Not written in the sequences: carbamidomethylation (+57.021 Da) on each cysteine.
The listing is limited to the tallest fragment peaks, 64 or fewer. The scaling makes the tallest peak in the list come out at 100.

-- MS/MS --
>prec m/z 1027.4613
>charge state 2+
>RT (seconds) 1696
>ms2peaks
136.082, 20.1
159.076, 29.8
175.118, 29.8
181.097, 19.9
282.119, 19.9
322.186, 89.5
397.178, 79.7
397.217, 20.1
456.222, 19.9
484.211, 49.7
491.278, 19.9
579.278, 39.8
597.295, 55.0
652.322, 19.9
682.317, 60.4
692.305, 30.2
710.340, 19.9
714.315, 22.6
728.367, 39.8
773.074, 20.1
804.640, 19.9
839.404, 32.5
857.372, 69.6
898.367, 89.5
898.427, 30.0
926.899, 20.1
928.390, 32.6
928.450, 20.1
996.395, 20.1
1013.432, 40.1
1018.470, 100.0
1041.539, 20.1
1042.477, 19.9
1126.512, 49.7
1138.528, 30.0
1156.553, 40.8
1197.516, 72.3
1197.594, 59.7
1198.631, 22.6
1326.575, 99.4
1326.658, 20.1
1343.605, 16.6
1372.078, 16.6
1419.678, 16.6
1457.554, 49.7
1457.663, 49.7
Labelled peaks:
175.118: y_1
322.186: y_2
682.317: y_6
1013.432: y_9
1126.512: y_10
1197.516: y_11
1326.575: y_12
397.178: b_4
484.211: b_5
597.295: b_6
857.372: b_8
1156.553: b_11
996.395: y_9-NH3
579.278: b_6-H2O
710.340: b_7-H2O
1138.528: b_11-H2O
456.222: a_5
1018.470: precursor-H2O 2+
159.076: int. TG
282.119: int. GHS
First choice: TTGHSLMEAIDSETSGDFR - 0.99
Chemical formula: C84H132N24O34S; Source protein: Annexin (T265_08893, A0A074Z7L5); Protein's organism: Opisthorchis viverrini

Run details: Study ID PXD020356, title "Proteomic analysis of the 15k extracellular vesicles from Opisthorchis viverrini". Organism of origin: Opisthorchis viverrini. Experimental condition: material: extracellular vesicles pelleting at 15,000 g (microvesicles); extract: EV cargo (luminal) proteins. Proteolysis: trypsin. The peptides were measured on TripleTOF 6600.